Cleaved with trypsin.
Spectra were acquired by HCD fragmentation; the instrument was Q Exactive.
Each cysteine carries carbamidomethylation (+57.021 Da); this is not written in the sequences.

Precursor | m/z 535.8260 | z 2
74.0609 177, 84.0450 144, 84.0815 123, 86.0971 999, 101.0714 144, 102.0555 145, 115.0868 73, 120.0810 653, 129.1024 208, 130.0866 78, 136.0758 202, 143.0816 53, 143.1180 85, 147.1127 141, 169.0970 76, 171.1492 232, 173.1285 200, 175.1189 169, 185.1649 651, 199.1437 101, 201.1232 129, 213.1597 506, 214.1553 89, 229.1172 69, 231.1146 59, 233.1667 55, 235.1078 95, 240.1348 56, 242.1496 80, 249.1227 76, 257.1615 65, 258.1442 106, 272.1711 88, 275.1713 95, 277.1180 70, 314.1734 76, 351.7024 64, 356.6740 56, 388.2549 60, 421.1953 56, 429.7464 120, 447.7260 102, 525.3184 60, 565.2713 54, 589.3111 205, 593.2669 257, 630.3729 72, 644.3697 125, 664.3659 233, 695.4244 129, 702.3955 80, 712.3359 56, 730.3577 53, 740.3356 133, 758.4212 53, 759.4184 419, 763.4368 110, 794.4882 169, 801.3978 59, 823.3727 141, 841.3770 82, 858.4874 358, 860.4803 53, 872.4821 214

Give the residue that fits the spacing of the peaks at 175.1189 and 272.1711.
The difference is 97.0522, which corresponds to proline (P), residue mass 97.0528.

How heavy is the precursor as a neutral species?
Mass (neutral) 1069.637 Da, computed as (m/z − 1.00728) × 2.

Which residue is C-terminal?
R, arginine.

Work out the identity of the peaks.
[(86.10, "imm. L/I"), (185.16, "a2"), (213.16, "b2"), (759.42, "y7"), (858.49, "y8"), (589.31, "y5"), (794.49, "y8-64"), (175.12, "y1"), (695.42, "y7-64"), (429.75, "y8^2"), (272.17, "y2"), (702.40, "y6"), (351.70, "y6^2")]

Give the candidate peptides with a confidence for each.
LVVGLGM(+15.99)LPR [99%]
Likely also present: YRGSEFTVEFLQK [z=3] - y1 147.11, y2 275.17, y3 388.25, b5 593.27, y5 664.37, b6 740.34, y6 763.44